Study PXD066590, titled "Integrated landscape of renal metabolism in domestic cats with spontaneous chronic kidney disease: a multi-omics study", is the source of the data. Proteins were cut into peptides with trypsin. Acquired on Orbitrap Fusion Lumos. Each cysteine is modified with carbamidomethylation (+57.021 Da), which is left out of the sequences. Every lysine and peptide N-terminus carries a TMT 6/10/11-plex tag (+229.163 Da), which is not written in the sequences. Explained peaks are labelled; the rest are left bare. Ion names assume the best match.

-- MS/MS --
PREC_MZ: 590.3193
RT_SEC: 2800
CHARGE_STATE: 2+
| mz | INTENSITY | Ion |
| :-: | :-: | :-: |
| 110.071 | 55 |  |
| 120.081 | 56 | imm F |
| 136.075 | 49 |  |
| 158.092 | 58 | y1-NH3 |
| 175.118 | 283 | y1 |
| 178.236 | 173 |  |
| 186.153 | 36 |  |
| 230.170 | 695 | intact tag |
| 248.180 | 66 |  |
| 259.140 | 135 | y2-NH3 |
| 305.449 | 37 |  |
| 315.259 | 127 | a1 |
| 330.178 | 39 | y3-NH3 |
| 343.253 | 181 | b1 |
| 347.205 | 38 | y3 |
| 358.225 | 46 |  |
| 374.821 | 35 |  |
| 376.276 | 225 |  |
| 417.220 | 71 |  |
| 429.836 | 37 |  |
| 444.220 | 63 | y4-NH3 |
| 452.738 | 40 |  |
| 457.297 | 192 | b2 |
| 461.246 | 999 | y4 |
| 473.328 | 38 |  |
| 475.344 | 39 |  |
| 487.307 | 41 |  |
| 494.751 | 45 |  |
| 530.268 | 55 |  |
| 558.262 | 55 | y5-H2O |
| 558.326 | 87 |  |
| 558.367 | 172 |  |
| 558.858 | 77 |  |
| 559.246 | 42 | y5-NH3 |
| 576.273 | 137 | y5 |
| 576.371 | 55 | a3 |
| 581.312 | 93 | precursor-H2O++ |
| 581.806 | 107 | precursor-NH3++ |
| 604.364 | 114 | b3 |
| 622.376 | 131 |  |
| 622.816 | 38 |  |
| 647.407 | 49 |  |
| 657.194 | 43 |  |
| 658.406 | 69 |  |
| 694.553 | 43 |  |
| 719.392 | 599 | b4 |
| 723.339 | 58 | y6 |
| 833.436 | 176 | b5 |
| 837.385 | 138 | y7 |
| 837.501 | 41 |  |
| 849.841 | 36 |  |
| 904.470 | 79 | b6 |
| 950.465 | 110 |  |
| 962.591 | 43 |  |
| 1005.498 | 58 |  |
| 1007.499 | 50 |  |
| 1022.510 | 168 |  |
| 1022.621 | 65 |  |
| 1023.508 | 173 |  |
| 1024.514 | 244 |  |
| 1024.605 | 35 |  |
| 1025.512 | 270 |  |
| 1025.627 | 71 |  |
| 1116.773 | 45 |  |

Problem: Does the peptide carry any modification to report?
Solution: Yes, it carries deamidation on N4.

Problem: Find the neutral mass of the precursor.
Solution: 1178.624 Da, the result of (m/z minus 1.00728) times 2.

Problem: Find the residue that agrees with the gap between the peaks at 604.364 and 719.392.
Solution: Measured gap 115.028 versus residue mass 115.027: a match to asparagine (N) with deamidation.

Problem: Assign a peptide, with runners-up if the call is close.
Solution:
- INFN[Deamidated]NATR (very strong, 99%)

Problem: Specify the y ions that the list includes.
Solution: y1, y3, y4, y5, y6 and y7.